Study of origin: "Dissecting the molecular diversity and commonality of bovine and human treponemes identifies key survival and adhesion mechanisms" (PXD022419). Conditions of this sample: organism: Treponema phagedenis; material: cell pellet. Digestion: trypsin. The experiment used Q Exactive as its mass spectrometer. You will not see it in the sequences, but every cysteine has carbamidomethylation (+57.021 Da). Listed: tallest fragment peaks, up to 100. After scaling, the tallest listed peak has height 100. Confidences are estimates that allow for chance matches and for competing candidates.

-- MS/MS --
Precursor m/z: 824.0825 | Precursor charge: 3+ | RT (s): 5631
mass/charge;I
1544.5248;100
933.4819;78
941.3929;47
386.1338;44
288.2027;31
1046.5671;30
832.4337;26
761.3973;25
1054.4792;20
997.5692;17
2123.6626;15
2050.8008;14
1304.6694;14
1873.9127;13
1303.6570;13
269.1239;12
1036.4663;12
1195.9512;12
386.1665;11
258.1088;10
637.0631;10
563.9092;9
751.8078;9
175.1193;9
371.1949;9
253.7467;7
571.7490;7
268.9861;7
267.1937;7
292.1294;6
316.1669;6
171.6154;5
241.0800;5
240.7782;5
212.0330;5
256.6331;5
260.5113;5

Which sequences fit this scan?
EQHTSTEQLIEQLTAMLNDLR
Est. probability: 99%

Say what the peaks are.
y_1 (175.1193); b_2-NH3 (241.0800); b_2 (258.1088); y_2 (288.2027); b_5++ (292.1294); internal-AML (316.1669); internal-EQL (371.1949); y_6 (761.3973); y_7 (832.4337); y_8 (933.4819); b_8 (941.3929); b_9-H2O (1036.4663); y_9 (1046.5671); b_9 (1054.4792); y_11 (1303.6570); y_11 isotope (1304.6694)

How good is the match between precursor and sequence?
By calculation the m/z is 824.0796, which means an error of +3.5 ppm.

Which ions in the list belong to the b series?
b2, b5, b8 and b9.